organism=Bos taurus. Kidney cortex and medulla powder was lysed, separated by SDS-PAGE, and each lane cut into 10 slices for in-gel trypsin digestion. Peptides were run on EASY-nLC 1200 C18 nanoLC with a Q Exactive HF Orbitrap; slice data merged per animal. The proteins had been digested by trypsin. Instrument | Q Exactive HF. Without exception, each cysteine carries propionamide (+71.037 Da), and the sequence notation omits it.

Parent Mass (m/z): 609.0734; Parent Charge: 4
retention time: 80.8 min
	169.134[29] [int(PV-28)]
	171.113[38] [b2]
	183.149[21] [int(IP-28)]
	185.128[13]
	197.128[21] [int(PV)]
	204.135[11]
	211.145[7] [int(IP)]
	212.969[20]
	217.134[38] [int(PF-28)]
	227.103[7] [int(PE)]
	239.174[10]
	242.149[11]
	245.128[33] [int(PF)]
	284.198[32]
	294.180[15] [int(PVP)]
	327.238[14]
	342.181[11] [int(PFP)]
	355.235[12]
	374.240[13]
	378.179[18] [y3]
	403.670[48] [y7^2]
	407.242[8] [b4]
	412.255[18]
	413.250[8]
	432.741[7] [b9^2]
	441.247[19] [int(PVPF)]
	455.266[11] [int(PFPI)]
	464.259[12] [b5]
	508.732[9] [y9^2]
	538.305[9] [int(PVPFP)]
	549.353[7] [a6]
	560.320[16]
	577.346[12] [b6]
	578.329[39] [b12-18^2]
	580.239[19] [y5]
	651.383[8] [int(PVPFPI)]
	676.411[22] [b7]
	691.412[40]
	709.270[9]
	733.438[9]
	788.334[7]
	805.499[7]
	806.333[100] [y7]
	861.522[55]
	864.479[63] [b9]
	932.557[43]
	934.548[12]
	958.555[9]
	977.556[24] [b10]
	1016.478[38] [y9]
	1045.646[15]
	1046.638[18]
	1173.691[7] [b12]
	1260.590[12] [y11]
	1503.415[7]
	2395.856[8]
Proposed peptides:
  AVVHGIVMGIPVPFPIPESDGCK (confidence 99%)
Theoretical neutral mass: 2432.2596 Da
Matched intensity: 63%
Bonds covered: 12 of 22
From protein: NPC intracellular cholesterol transporter 2 (NPC2, P79345)
Residues: 72-94
Taxon: Bos taurus
Order not shown by the fragments: A1-V2, V3-H4, M8-G9, P11-V12, P13-F14, P15-I16, P17-E18, S19-D20, G21-K23
Likely interfering peptide: VALAGILGFGLGK, charge 2, m/z 608.38; its peaks: y2 204.135, b3 284.198, b4 355.235, y4 374.240, b5 412.255, y7 691.412, y9 861.522, y10 932.557